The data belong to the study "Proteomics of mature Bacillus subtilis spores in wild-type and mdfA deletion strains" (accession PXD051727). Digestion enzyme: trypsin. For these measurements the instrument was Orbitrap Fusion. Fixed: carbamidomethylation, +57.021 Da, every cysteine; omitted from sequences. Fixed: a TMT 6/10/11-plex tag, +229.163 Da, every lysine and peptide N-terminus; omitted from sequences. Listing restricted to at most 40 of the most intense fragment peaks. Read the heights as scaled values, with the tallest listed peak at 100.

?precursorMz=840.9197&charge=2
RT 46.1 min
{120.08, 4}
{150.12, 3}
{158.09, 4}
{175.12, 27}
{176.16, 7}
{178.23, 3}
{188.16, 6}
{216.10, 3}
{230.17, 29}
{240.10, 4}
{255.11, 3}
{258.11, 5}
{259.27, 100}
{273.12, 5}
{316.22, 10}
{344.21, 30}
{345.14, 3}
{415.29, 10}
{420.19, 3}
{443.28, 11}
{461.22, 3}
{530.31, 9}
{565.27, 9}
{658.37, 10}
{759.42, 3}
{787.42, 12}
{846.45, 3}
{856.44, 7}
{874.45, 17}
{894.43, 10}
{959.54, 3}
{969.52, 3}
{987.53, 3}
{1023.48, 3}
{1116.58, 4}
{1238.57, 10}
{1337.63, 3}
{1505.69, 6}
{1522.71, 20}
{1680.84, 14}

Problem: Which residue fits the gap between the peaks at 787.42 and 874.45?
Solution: The spacing comes out at 87.03. That corresponds to serine (S), residue mass 87.03.

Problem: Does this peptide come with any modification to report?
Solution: Modifications to report: none.

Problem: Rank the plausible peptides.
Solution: NVSQESIEQFDR
Assignment confidence: 0.99

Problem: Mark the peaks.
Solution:
m/z 344.21: b1+
m/z 230.17: intact tag
m/z 175.12: y1+
m/z 874.45: b6+
m/z 1680.84: precursor+
m/z 787.42: b5+
m/z 443.28: b2+
m/z 894.43: y7+
m/z 658.37: b4+
m/z 316.22: a1+
m/z 415.29: a2+
m/z 1238.57: y10+
m/z 565.27: y4+
m/z 530.31: b3+
m/z 856.44: b6-H2O+
m/z 258.11: internal QE
m/z 273.12: y2-NH3+
m/z 158.09: y1-NH3+
m/z 120.08: imm(F)
m/z 240.10: internal QE-H2O
m/z 1116.58: b8+
m/z 345.14: internal SQE
m/z 846.45: a6+
m/z 759.42: a5+
m/z 420.19: y3-NH3+
m/z 1337.63: y11+
m/z 959.54: a7+
m/z 216.10: internal SQ
m/z 987.53: b7+
m/z 1023.48: y8+
m/z 969.52: b7-H2O+

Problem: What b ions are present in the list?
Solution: b1, b2, b3, b4, b5, b6, b7 and b8.

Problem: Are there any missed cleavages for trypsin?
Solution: Count: 0.

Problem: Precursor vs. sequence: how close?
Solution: The error is -4.1 ppm relative to the theoretical m/z of 840.9232.

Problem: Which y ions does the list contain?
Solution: y1, y4, y7, y8, y10 and y11.